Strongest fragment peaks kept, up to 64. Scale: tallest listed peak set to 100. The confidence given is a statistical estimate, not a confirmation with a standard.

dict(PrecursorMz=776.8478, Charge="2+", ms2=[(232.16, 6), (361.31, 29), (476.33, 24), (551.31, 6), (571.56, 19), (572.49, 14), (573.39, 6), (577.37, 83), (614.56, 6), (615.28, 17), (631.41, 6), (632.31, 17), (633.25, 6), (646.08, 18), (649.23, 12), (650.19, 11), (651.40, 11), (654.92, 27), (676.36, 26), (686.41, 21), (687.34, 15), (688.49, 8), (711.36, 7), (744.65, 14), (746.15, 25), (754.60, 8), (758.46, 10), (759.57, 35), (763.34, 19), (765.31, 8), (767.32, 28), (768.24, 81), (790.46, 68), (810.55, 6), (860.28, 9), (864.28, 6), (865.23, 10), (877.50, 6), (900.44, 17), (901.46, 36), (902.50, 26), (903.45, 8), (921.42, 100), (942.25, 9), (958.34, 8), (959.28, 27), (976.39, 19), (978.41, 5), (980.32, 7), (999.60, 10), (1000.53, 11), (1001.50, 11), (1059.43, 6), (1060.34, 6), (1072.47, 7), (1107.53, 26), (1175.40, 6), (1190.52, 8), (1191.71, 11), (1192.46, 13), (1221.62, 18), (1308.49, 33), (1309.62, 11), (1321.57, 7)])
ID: MLSNWMNVTDEGR, probability 0.99
Modifications: none
Formula: C64H101N19O22S2
Calculated monoisotopic mass: 1551.6810 Da
Mass error: +0.0 ppm
Cleavages seen: 11 of 12
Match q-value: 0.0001
Order not shown by the fragments: G12-R13
Fragment ions:
232.16  y2
361.31  y3
476.33  y4
577.37  y5
676.36  y6
790.46  y7
921.42  y8
1107.53  y9
1221.62  y10
1308.49  y11
654.92  y11 2+
711.36  y12 2+
632.31  b5
763.34  b6
877.50  b7
976.39  b8
1192.46  b10
1321.57  b11
615.28  b5-NH3
860.28  b7-NH3
958.34  b8-H2O
1059.43  b9-H2O
1060.34  b9-NH3
1175.40  b10-NH3
768.24  precursor-H2O 2+
633.25  b5 isotope
1309.62  y11 isotope

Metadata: The study's record names Bathymodiolus thermophilus and Bathymodiolus azoricus. The sample: material: gill tissue. Enzymatic digestion was performed using trypsin. Expect fragment mass errors of up to 0.5 m/z.